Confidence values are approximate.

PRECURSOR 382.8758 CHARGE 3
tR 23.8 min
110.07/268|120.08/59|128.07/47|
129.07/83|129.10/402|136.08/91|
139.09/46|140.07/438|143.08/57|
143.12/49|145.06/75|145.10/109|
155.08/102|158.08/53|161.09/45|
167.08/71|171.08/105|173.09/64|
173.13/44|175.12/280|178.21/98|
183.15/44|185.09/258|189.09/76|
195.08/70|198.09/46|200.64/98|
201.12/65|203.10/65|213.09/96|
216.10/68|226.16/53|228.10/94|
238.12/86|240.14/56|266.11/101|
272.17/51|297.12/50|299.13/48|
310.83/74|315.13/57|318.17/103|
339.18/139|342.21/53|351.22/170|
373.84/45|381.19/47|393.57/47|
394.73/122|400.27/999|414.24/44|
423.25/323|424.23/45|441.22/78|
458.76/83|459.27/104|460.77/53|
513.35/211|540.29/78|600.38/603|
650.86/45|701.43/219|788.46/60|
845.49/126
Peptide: ETAGSTSIPKR - secure, 99%
Modified residues: none
Calculated mass: 1145.6041 Da
Precursor mass error: +1.3 ppm
Share of listed intensity explained: 57%
Bond coverage: 8 of 10
Protein match: Nucleolar protein 56 (NOP56, O00567)
Residues the ladder does not order: E1-T2, P9-K10
Peak identities:
129.07 int AG
145.06 int GS
145.10 int TA-28
155.08 int TA-18
161.09 int ST-28
171.08 int ST-18
173.09 int TA
173.13 int SI-28
175.12 y1
189.09 int ST
198.09 int AGS-18
200.64 y3^2+
201.12 int SI
203.10 a2
213.09 b2-18
216.10 int AGS
226.16 int PK
342.21 y6-18^2+
351.22 y6^2+
394.73 y7^2+
400.27 y3
414.24 y8-18^2+
423.25 y8^2+
458.76 y9^2+
513.35 y4
600.38 y5
701.43 y6
788.46 y7
845.49 y8

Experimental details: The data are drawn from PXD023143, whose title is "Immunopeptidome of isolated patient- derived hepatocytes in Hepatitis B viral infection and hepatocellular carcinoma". Source organism: Homo sapiens. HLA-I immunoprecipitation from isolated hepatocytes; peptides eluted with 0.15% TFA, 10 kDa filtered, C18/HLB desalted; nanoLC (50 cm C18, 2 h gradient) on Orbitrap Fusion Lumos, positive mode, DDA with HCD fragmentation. The analysis was done without digesting the sample with a protease. Acquired on Orbitrap Fusion Lumos with HCD.